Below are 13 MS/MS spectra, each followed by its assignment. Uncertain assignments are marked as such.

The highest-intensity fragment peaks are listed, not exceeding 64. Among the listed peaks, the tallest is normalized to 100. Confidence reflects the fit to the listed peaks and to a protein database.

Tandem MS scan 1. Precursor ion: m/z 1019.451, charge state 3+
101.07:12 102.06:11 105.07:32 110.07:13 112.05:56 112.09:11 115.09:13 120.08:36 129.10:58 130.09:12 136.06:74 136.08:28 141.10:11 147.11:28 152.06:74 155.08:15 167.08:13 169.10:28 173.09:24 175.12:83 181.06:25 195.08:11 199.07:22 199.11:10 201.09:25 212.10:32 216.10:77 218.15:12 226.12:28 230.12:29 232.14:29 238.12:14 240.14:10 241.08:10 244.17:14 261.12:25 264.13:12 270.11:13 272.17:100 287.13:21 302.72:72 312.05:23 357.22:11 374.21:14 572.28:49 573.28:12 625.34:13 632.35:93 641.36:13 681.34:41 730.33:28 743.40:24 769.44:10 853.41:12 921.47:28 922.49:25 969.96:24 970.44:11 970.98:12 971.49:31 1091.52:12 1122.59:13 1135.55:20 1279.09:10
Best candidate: SQADSEASYDVVGAASGVPSRAPNS[+79.9663]PNEGR picked at isotope +1 - leaning, 75%; SQADSEASYDVVGAASGVPS[+79.9663]RAPNSPNEGR picked at isotope +1 - doubtful, 10%
Peak annotations for the leading candidate: y1 175.12; y2 232.14; y4²⁺ 238.12; y5 572.28; b2 216.10; b3 287.13; y18-H3PO4²⁺ 853.41; y22-H3PO4²⁺ 1091.52; b2-NH3 199.07; b3-NH3 270.11; AAS-H2O internal 212.10; AAS internal 230.12; imm Q 101.07; imm E 102.06; imm R-NH3 112.09; imm Y 136.08

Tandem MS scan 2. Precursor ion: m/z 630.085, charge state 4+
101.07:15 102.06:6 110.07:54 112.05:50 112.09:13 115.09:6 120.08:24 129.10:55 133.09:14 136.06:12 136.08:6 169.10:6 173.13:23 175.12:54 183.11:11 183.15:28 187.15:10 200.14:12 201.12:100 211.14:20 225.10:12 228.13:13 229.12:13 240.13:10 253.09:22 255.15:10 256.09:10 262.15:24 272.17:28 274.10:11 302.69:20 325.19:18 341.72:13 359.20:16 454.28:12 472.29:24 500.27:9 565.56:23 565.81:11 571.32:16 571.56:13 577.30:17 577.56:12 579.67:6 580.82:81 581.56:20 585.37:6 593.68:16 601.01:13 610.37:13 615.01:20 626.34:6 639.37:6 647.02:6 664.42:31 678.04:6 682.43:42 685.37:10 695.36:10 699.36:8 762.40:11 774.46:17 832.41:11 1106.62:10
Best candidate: KKEDSISLNSPLNIS[+79.9663]QPLISPR picked at isotope +1 - tentative, 55%; KKEDSISLNS[+79.9663]PLNISQPLISPR picked at isotope +1 - doubtful, 25%; KKEDSIS[+79.9663]LNSPLNISQPLISPR picked at isotope +1 - doubtful, 5%
Peak annotations for the leading candidate: y1 175.12; y2 272.17; y3 359.20; y4 472.29; y5 585.37; y6 682.43; y6²⁺ 341.72; b2²⁺ 129.10; y2-NH3 255.15; y4-H2O 454.28; y4-NH3²⁺ 228.13; y6-H2O 664.42; y10-H3PO4 1106.62; y11-H3PO4²⁺ 610.37; y12-NH3²⁺ 699.36; PLN internal 325.19; imm Q 101.07; imm E 102.06; imm R-NH3 112.09

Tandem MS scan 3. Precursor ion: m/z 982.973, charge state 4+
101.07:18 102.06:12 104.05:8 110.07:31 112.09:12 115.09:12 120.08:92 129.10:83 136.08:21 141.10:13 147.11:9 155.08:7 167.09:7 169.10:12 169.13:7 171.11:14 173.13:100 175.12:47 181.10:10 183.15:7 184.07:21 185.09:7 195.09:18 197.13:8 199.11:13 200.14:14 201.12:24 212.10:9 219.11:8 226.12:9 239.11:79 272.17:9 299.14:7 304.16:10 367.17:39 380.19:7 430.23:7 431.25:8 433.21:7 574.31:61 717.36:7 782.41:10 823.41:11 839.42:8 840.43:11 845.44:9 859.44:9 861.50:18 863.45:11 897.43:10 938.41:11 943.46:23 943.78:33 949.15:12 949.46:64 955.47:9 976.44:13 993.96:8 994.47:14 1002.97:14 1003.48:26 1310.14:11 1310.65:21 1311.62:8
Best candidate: THQPGGSVTFAKPPVIASRGT[+79.9663]PVGEPADDDSLNTAAMR picked at isotope +1 - doubtful, 20%; THQPGGS[+79.9663]VTFAKPPVIASRGTPVGEPADDDSLNTAAMR picked at isotope +1 - doubtful, 15%; THQPGGSVTFAKPPVIAS[+79.9663]RGTPVGEPADDDSLNTAAMR picked at isotope +1 - doubtful, 10%; THQPGGSVT[+79.9663]FAKPPVIASRGTPVGEPADDDSLNTAAMR picked at isotope +1 - doubtful, 5%
Peak annotations for the leading candidate: y1 175.12; y8 863.45; b2 239.11; b3 367.17; b9²⁺ 433.21; y4-H2O 430.23; y7-NH3²⁺ 380.19; y26-H3PO4²⁺ 1310.14; b10-H2O 994.47; PGG internal 212.10; PGGS internal 299.14; imm Q 101.07; imm E 102.06; imm M 104.05; imm H 110.07; imm R-NH3 112.09; imm F 120.08; y26-H3PO4²⁺ M+1 1310.65

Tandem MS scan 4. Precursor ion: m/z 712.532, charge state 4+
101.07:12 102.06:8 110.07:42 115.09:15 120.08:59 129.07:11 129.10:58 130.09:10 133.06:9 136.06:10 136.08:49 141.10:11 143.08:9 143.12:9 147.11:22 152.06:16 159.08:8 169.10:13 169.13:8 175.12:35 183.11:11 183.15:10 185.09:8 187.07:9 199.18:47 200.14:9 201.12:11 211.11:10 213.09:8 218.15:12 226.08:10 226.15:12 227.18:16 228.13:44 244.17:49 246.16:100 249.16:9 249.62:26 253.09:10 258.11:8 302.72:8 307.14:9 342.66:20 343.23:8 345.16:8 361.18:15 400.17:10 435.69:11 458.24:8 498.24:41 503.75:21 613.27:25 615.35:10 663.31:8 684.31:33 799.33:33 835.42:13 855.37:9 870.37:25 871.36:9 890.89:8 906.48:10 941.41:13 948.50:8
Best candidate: S[+79.9663]SSFHRPRS[+79.9663]PSMDDSAAADADHDAR picked at isotope +1 - doubtful, 25%; SS[+79.9663]SFHRPRS[+79.9663]PSMDDSAAADADHDAR picked at isotope +1 - doubtful, 10%; S[+79.9663]S[+79.9663]SFHRPRSPSMDDSAAADADHDAR picked at isotope +1 - doubtful, 5%; SSS[+79.9663]FHRPRS[+79.9663]PSMDDSAAADADHDAR picked at isotope +1 - doubtful, 5%
Peak annotations for the leading candidate: y1 175.12; y2 246.16; y3 361.18; y4 498.24; y4²⁺ 249.62; y5 613.27; y5²⁺ 307.14; y6 684.31; y6²⁺ 342.66; y7 799.33; y7²⁺ 400.17; y8 870.37; y8²⁺ 435.69; y9 941.41; AA-CO internal 115.09; AA internal 143.08; SA internal 159.08; PS internal 185.09; AD internal 187.07; DH internal 253.09; AAD internal 258.11; imm H 110.07; imm F 120.08

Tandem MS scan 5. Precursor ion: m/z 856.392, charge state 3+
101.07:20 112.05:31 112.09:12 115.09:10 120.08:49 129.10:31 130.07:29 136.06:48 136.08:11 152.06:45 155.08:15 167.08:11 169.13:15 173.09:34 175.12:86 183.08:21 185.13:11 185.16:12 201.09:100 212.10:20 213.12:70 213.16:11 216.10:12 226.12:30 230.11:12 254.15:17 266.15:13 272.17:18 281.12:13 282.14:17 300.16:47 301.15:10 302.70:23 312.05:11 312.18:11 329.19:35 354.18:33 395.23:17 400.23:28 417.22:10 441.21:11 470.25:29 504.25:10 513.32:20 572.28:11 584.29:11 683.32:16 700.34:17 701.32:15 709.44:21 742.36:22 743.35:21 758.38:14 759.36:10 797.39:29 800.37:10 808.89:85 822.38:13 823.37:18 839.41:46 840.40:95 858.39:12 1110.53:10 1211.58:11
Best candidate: EAVLANTQAGS[+79.9663]SQTASLN[+0.9840]GTNGTHR picked at isotope +1 - doubtful, 35%; EAVLAN[+0.9840]TQAGS[+79.9663]SQTASLNGTNGTHR picked at isotope +1 - doubtful, 15%; EAVLANTQAGSSQTAS[+79.9663]LNGTNGTHR picked at isotope +2 - doubtful, 10%; EAVLANTQAGS[+79.9663]SQTASLNGTNGTHR picked at isotope +2 - doubtful, 5%
Peak annotations for the leading candidate: y1 175.12; y2 312.18; y4 470.25; y5 584.29; y7 742.36; b2 201.09; b3 300.16; y11-H2O 1110.53; y12-H2O 1211.58; b2-H2O 183.08; b3-H2O 282.14; b4-H2O 395.23; a2 173.09; imm Q 101.07; imm R-NH3 112.09

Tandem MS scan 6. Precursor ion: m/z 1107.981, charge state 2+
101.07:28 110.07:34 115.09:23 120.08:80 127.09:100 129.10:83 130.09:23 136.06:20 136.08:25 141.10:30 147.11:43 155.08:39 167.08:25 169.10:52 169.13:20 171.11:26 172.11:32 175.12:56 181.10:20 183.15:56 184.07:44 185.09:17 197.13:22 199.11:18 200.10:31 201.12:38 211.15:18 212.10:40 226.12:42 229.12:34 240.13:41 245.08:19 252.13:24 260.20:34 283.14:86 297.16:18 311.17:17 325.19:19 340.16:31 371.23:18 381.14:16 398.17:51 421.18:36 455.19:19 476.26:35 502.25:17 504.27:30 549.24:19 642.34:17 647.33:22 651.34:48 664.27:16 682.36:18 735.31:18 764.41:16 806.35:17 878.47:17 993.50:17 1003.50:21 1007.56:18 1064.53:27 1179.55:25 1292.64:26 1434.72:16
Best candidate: S[+79.9663]SAGPGQDAALDADNIFDELK picked at isotope +1 - leaning, 70%; SS[+79.9663]AGPGQDAALDADNIFDELK picked at isotope +1 - doubtful, 25%
Peak annotations for the leading candidate: y1 147.11; y2 260.20; y4 504.27; y5 651.34; y6 764.41; y7 878.47; y8 993.50; y9 1064.53; y10 1179.55; y11 1292.64; y13 1434.72; y1-H2O 129.10; y1-NH3 130.09; y3-H2O 371.23; GPG internal 212.10; AGP internal 226.12; PGQ internal 283.14; GPGQ internal 340.16; PGQD internal 398.17; imm Q 101.07; imm F 120.08

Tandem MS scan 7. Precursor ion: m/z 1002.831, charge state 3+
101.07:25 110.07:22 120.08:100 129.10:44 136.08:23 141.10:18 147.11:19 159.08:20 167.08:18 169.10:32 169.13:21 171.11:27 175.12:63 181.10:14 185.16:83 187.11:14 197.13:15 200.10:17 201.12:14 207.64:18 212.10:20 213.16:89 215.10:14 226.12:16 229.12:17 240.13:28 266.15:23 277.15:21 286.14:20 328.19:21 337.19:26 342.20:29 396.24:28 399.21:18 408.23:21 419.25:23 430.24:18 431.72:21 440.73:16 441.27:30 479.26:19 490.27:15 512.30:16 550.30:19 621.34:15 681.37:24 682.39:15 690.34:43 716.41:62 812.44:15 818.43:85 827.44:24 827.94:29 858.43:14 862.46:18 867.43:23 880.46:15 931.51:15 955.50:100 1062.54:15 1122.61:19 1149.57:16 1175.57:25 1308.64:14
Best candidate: VLLDVASSLGDSDPTSGLRS[+79.9663]PPPFSPTGR picked at isotope +1 - tentative, 55%; VLLDVASSLGDSDPTS[+79.9663]GLRSPPPFSPTGR picked at isotope +1 - doubtful, 10%; VLLDVASSLGDSDPT[+79.9663]SGLRSPPPFSPTGR picked at isotope +1 - doubtful, 5%
Peak annotations for the leading candidate: y1 175.12; y4 430.24; y8 858.43; y9 955.50; y16²⁺ 867.43; b2 213.16; b4 441.27; y16-H3PO4²⁺ 818.43; a2 185.16; DVA internal 286.14; LDV internal 328.19; LLD internal 342.20; imm F 120.08

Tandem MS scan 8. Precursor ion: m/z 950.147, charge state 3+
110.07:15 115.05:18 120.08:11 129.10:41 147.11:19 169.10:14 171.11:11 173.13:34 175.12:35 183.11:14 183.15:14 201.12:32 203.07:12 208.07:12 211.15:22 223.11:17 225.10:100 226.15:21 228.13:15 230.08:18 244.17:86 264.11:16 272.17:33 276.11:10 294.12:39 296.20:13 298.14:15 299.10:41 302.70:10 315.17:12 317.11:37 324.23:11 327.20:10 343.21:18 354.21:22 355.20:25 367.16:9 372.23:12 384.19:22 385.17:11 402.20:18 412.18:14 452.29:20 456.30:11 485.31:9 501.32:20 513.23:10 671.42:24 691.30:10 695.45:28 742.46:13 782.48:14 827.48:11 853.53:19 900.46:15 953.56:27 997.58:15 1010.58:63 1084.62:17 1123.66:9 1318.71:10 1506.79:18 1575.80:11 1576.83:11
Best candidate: GGDSITVNLGSSPTKS[+79.9663]ENGLASPLLQPK picked at isotope +1 - tentative, 40%; GGDSITVNLGSS[+79.9663]PTKSENGLASPLLQPK picked at isotope +1 - doubtful, 30%; GGDSITVNLGSSPT[+79.9663]KSENGLASPLLQPK picked at isotope +1 - doubtful, 10%; GGDSITVNLGS[+79.9663]SPTKSENGLASPLLQPK picked at isotope +1 - doubtful, 5%
Peak annotations for the leading candidate: y1 147.11; y2 244.17; y3 372.23; y4 485.31; y6 695.45; y7 782.48; y8 853.53; b2 115.05; b3 230.08; b4 317.11; y1-H2O 129.10; y2-H2O 226.15; y3-H2O 354.21; y3-NH3 355.20; b4-H2O 299.10; b5-H2O 412.18; b6-H2O 513.23; TVN internal 315.17; PLL internal 324.23; VNL internal 327.20; PLLQ internal 452.29

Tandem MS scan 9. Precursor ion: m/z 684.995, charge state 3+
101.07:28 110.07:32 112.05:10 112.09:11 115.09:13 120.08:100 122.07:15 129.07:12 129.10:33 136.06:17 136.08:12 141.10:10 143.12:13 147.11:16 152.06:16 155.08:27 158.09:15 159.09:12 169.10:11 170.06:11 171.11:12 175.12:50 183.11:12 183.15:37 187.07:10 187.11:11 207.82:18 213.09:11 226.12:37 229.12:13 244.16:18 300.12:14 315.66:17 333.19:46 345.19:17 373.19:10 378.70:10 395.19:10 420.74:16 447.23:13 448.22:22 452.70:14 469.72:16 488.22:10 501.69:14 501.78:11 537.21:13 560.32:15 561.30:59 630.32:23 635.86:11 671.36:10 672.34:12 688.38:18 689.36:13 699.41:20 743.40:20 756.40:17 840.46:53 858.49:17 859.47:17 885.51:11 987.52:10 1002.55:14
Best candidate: LDTPDSLPGAFPIS[+79.9663]PTSTR picked at isotope +1 - fairly confident, 90%
Calculated mass: 2050.9613 Da | Share of listed intensity explained: 39%
Peak annotations: y1 175.12; y5 561.30; y8²⁺ 469.72; b2 229.12; y1-NH3 158.09; y3-H2O 345.19; y6-H3PO4 630.32; y6-H3PO4²⁺ 315.66; y7-H3PO4 743.40; y8-H3PO4 840.46; y8-H3PO4²⁺ 420.74; y9-H3PO4 987.52; PGA internal 226.12; PDS internal 300.12; PGAF internal 373.19; imm R-NH3 112.09; imm F 120.08

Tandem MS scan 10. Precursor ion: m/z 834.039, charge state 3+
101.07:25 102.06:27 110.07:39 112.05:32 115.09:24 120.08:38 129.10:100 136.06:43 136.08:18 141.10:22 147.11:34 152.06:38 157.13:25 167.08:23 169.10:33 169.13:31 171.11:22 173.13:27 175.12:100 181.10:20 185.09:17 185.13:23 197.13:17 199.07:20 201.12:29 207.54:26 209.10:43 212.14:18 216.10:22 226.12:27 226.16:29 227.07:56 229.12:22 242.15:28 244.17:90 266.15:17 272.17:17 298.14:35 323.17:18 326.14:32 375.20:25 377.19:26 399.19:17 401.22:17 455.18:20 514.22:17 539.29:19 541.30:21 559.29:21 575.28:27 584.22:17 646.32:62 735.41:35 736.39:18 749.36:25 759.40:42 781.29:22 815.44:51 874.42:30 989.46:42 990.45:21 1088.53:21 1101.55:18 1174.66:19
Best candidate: KQAQEETST[+79.9663]PTEVDDIAAEAER picked at isotope +2 - tentative, 50%; KQAQEETS[+79.9663]TPTEVDDIAAEAER picked at isotope +2 - doubtful, 20%; KQAQEET[+79.9663]STPTEVDDIAAEAER picked at isotope +2 - doubtful, 10%; KQAQEETSTPT[+79.9663]EVDDIAAEAER picked at isotope +2 - doubtful, 5%
Peak annotations for the leading candidate: y1 175.12; y3 375.20; y5 575.28; y6 646.32; y7 759.40; y8 874.42; y9 989.46; y10 1088.53; b2-H2O²⁺ 120.08; b7-H2O²⁺ 399.19; imm Q 101.07; imm E 102.06

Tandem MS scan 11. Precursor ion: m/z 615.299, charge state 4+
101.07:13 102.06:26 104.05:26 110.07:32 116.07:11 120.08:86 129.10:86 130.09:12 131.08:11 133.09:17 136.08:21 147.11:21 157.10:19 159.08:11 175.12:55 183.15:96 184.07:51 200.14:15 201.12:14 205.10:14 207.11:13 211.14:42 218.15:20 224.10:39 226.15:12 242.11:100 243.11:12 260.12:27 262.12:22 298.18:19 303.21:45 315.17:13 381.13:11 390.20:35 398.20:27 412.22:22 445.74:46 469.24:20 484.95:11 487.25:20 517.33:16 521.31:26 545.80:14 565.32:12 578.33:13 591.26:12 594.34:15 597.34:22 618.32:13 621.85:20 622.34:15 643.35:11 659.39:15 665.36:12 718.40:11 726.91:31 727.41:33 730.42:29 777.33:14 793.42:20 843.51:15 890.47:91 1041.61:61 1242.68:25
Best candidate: GRS[+79.9663]PLEGVETSFNLPGASSTSKR picked at isotope +1 - fairly confident, 85%; GRS[+79.9663]PLEGVETSFN[+0.9840]LPGASSTSKR - doubtful, 5%
Calculated mass: 2456.1697 Da | Share of listed intensity explained: 26%
Peak annotations for the leading candidate: y1 175.12; y2 303.21; y5 578.33; y6 665.36; y8 793.42; y9 890.47; y9²⁺ 445.74; b3 381.13; b5 591.26; b7 777.33; y7-H2O 718.40; b6-H3PO4 622.34; imm E 102.06; imm F 120.08

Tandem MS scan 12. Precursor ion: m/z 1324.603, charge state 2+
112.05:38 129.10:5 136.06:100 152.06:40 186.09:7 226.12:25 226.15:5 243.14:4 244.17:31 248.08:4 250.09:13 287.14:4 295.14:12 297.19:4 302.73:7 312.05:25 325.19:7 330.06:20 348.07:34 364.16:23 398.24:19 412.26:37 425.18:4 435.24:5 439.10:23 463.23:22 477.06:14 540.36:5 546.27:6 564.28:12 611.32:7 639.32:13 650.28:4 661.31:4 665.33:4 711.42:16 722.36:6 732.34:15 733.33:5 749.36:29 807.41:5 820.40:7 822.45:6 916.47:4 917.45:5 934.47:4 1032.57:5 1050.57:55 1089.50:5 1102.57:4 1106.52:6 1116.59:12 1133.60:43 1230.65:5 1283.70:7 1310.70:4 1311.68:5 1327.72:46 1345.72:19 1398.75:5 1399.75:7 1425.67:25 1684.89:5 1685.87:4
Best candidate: NATSS[+79.9663]PQVTNAAPPT[+79.9663]PNQGNKPAPK picked at isotope +1 - tentative, 50%; NATS[+79.9663]SPQVTNAAPPT[+79.9663]PNQGNKPAPK picked at isotope +1 - tentative, 45%
Peak annotations for the leading candidate: y2 244.17; y4 412.26; y7 711.42; y10 1050.57; b2 186.09; b3 287.14; y1-H2O 129.10; y2-H2O 226.15; y3-H2O 297.19; y8-NH3 822.45; y11-H3PO4 1133.60; y12-H3PO4 1230.65; y13-H3PO4 1327.72; y14-H3PO4 1398.75; y17-H3PO4 1684.89; PQV internal 325.19; PQVTNA internal 611.32; PNQGNK internal 639.32; y14-H3PO4 M+1 1399.75

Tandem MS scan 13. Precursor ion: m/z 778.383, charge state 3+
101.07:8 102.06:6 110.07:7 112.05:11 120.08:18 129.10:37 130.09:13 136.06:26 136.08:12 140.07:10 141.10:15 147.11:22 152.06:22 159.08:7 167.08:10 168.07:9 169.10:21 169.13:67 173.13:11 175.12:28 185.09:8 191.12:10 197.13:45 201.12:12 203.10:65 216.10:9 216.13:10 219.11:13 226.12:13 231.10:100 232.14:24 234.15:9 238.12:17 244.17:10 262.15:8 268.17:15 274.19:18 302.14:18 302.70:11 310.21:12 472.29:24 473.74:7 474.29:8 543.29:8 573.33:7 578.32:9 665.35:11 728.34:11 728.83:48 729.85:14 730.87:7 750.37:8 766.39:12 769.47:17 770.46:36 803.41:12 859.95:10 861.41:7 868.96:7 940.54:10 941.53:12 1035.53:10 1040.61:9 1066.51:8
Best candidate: TEAPVLSASQSKSS[+79.9663]LTSGSSSIK picked at isotope +1 - tentative, 50%; TEAPVLSASQSKS[+79.9663]SLTSGSSSIK picked at isotope +1 - doubtful, 25%
Peak annotations for the leading candidate: y1 147.11; y6 578.32; y7 665.35; y8 766.39; y17²⁺ 861.41; b2 231.10; b3 302.14; y1-H2O 129.10; y1-NH3 130.09; y11-H3PO4 1035.53; y14-H2O²⁺ 729.85; y18-H3PO4²⁺ 868.96; a2 203.10; APV internal 268.17; PVL internal 310.21; imm Q 101.07; imm E 102.06

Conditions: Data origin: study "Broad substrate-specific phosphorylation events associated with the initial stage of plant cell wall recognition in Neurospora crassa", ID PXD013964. Source organism: Neurospora crassa. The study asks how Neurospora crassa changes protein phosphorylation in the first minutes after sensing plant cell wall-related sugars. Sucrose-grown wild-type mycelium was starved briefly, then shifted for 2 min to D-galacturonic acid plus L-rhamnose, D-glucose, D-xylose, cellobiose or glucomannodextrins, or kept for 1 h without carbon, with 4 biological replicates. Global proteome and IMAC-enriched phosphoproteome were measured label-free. Protease for the digest: trypsin. Instrument | Q Exactive.